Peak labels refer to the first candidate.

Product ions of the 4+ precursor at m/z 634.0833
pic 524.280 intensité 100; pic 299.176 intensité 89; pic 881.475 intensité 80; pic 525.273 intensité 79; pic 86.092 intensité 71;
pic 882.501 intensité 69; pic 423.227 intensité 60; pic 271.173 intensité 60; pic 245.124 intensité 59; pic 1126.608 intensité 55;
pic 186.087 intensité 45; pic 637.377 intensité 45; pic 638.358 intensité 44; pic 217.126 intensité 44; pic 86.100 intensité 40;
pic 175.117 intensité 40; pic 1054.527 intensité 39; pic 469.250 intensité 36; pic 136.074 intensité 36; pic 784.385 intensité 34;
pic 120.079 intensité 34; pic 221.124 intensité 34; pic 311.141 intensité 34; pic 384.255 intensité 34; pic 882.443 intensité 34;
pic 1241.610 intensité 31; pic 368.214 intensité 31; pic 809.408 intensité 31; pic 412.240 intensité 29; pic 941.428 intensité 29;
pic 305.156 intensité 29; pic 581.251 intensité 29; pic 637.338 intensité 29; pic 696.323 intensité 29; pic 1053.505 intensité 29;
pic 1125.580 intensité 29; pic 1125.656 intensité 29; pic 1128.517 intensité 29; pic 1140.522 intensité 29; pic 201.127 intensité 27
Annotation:
| m/z | ion |
|---|---|
| 120.079 | Imm-F |
| 136.074 | Imm-Y |
| 175.117 | y1 |
| 186.087 | b3 |
| 271.173 | a4 |
| 299.176 | b4 |
| 305.156 | y2-NH3 |
| 423.227 | y3 |
| 524.280 | y4 |
| 637.377 | y5 |
| 881.475 | y7 |
Top hit: GGALLTSPSGPGYHIMLPFITTFR
Estimated probability: 90%
Mass error: -6.2 ppm
Explained intensity: 36%
Cleavages seen: 7 of 23
Source protein: Erlin-1 (ERLIN1, O75477)
Species: Homo sapiens
Observed mass: 2532.304 Da

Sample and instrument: The sample derives from Homo sapiens. Sample conditions: material: induced pluripotent stem cells; strain: 32R1-P32. Cleavage enzyme: trypsin. The instrument was TripleTOF 5600.